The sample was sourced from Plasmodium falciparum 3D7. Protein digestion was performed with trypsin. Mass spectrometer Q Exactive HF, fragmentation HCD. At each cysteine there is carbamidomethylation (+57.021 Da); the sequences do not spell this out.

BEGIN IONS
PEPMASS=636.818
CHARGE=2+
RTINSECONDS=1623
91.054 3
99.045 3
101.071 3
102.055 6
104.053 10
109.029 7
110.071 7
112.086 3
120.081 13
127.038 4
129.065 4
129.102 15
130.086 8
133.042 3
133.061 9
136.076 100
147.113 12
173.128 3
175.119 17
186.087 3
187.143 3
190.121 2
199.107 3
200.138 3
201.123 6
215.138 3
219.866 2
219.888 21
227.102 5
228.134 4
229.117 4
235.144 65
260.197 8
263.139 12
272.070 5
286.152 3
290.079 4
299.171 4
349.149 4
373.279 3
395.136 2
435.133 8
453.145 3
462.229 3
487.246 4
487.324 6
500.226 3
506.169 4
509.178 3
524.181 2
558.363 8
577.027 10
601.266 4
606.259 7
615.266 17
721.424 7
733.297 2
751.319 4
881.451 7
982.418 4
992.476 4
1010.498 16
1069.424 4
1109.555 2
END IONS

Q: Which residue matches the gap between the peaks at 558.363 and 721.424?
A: The residue mass of tyrosine (Y) is 163.063, which matches the gap of 163.061.

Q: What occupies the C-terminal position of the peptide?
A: K = lysine.

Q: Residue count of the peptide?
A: The peptide has 10 residues.

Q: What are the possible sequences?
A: YVECYANILK - 99%

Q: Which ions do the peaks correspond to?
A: [(102.055, "imm. E"), (129.102, "y1-H2O"), (130.086, "y1-NH3"), (133.042, "imm. C(cam)"), (136.076, "imm. Y"), (147.113, "y1"), (186.087, "internal AN"), (200.138, "internal NI-CO"), (201.123, "internal VE-CO"), (228.134, "internal NI"), (229.117, "internal VE"), (235.144, "a2"), (260.197, "y2"), (263.139, "b2"), (272.070, "internal EC-H2O"), (290.079, "internal EC"), (299.171, "internal ANI"), (349.149, "internal YAN"), (373.279, "y3"), (395.136, "internal CYA"), (435.133, "internal ECY-H2O"), (453.145, "internal ECY"), (487.324, "y4"), (509.178, "internal CYAN"), (524.181, "internal ECYA"), (558.363, "y5"), (721.424, "y6"), (881.451, "y7"), (1010.498, "y8")]

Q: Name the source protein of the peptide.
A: Probable ATP-dependent 6-phosphofructokinase (PF3D7_0915400, Q8I2Z8), residues 1353 to 1362.

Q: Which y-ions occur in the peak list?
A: y1, y2, y3, y4, y5, y6, y7 and y8.

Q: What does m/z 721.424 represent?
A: At m/z 721.424: y6, corresponding to the last 6 residues (YANILK), charge 1+.

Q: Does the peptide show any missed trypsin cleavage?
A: Missed sites: 0.